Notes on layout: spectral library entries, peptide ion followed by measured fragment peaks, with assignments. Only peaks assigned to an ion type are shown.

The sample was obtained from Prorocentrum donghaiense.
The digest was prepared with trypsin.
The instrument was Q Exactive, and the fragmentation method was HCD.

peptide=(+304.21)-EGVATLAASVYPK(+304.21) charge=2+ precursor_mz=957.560
136.076 8 Imm-Y
305.211 9 tag ion
434.252 38 b1
451.315 22 y1
491.275 26 b2
548.368 100 y2
562.345 21 a3
590.342 33 b3
661.378 27 b4
711.427 20 y3
744.417 12 b5-H2O
762.426 21 b5
857.501 8 b6-H2O
875.507 18 b6
897.532 7 y5
946.549 25 b7
1017.588 18 b8
1086.607 12 b9-H2O
1104.605 12 b9
1185.678 19 b10-H2O
1203.686 6 b10
1366.756 10 b11
1367.761 10 b11 isotope
Probability: 0.99

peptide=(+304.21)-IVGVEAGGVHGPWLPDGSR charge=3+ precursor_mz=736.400
110.072 100 Imm-H
155.081 3 int(GP)
157.098 3 int(VG)
159.092 4 Imm-W
167.091 4 int(HG-CO)
175.119 8 y1
195.088 15 int(HG)
284.140 3 int(PW)
319.172 55 y3
341.161 5 int(GPW)
390.300 4 a1
418.295 38 b1
489.365 3 a2
514.229 8 y5-NH3
517.363 12 b2
531.252 31 y5
561.277 12 y10++
574.384 14 b3
612.360 3 b10++
612.859 3 b10++ isotope
640.868 4 b11++
644.337 7 y6
673.454 10 b4
802.497 9 b5
830.416 4 y7
927.474 26 y8
984.488 38 y9
987.580 23 b8
1086.635 10 b9
1121.543 9 y10
1277.630 3 y12
1334.658 5 y13
Probability: 0.99